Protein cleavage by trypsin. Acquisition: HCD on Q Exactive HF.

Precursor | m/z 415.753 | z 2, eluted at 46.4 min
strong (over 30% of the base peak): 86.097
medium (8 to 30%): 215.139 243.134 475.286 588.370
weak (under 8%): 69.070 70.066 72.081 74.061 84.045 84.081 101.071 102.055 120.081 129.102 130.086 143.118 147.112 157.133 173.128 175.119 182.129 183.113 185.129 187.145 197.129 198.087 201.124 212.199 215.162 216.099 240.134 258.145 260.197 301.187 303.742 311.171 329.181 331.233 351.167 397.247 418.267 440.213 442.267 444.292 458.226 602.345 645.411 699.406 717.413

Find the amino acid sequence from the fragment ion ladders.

From precursor m/z 415.753 and charge 2+, the neutral mass comes to 829.491 Da.

y ions, from the C-terminus, starting at water plus a proton (19.018):
y1 147.112: +128.094 = K
y2 260.197: +113.085 = L/I
y3 331.233: +71.036 = A
y4 418.267: +87.034 = S
y5 475.286: +57.019 = G
y6 588.370: +113.084 = L/I
y7 717.413: +129.043 = E
The whole peptide (MH+) lies 113.09 above the last y ion, matching L/I

It matches IEIGSALK, which is 829.491 Da by calculation. The masses do not tell L from I, so that choice is not read from the ladders.

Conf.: 0.99
Interpreted peaks: Imm-L/I 86.097; a2 215.139; y6 588.370; b2 243.134; y5 475.286; int. IGSA 329.181; y1 147.112; y2 260.197; y1-H2O 129.102; y7 717.413; Imm-K-NH3 84.081; Imm-E 102.055; int. AL-CO 157.133; y1-NH3 130.086; int. GSA-H2O 198.087; y3 331.233; y7-H2O 699.406; int. AL 185.129; int. GSA 216.099; Imm-E-H2O 84.045; y4 418.267; int. IGS 258.145; y4-NH3^2+ 201.124; int. IGS-H2O 240.134